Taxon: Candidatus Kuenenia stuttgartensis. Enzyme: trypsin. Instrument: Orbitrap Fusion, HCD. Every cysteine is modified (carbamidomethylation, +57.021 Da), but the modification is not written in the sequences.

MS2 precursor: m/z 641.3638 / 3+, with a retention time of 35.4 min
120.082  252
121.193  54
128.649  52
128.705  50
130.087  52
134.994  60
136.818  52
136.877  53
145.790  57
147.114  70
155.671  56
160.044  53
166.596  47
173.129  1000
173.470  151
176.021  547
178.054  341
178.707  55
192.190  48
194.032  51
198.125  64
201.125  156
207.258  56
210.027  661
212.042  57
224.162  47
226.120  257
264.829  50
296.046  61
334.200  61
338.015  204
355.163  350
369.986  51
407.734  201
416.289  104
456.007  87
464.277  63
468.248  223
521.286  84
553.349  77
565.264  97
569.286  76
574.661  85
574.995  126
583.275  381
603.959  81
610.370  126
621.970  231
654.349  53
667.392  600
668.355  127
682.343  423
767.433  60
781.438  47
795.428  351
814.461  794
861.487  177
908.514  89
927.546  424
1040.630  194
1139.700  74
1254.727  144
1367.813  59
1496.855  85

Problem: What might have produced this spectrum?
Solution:
#1 SIPQEIDVLLFGGHGLVK | 99%

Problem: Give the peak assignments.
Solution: 120.082 imm. F, 130.087 y1-NH3, 147.114 y1, 173.129 a2, 198.125 internal PQ-CO, 201.125 b2, 226.120 internal PQ, 334.200 y7++, 355.163 internal PQE, 407.734 y8++, 416.289 y4, 464.277 y9++, 468.248 internal IPQE, 553.349 y5, 574.661 y16+++, 574.995 y16+++ M+1, 583.275 internal PQEID, 610.370 y6, 667.392 y7, 682.343 internal PQEIDV, 814.461 y8, 861.487 y16++, 927.546 y9, 1040.630 y10, 1139.700 y11, 1254.727 y12, 1367.813 y13, 1496.855 y14